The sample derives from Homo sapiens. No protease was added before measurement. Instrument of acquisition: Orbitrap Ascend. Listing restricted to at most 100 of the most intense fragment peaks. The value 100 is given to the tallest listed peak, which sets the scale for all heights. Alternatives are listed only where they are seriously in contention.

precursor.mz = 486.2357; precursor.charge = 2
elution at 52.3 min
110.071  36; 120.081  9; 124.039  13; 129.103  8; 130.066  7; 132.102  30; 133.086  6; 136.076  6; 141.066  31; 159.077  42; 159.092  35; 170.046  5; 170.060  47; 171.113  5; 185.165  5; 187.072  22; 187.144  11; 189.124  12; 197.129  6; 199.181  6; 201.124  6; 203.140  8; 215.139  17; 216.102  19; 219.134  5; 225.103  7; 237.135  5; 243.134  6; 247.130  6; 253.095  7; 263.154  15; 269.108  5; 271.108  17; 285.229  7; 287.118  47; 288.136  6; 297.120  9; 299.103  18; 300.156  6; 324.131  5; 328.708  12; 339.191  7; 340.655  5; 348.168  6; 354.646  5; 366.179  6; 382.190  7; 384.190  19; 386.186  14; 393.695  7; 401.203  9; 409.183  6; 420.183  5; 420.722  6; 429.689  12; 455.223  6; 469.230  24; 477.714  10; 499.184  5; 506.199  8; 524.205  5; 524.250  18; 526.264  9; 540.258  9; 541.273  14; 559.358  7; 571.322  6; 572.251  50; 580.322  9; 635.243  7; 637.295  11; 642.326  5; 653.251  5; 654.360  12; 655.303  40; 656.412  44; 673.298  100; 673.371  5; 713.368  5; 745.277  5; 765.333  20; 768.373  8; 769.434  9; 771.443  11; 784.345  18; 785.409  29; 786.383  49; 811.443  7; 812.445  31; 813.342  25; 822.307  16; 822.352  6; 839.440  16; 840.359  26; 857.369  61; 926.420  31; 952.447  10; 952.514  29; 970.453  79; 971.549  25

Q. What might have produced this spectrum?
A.
1) GEMLHGTGGL [0.99]

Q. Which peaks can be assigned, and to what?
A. 132.102 (y1), 189.124 (y2), 541.273 (y6), 654.360 (y7), 187.072 (b2), 171.113 (y2-H2O), 765.333 (b8-H2O), 822.352 (b9-H2O), 159.077 (a2), 110.071 (immonium H)
Another precursor seems to contribute: GEITGEVHM, 2+, precursor 486.73. Ions: 287.118 (y2), 300.156 (b3), 386.186 (y3), 401.203 (b4), 572.251 (y5), 673.298 (y6), 786.383 (y7)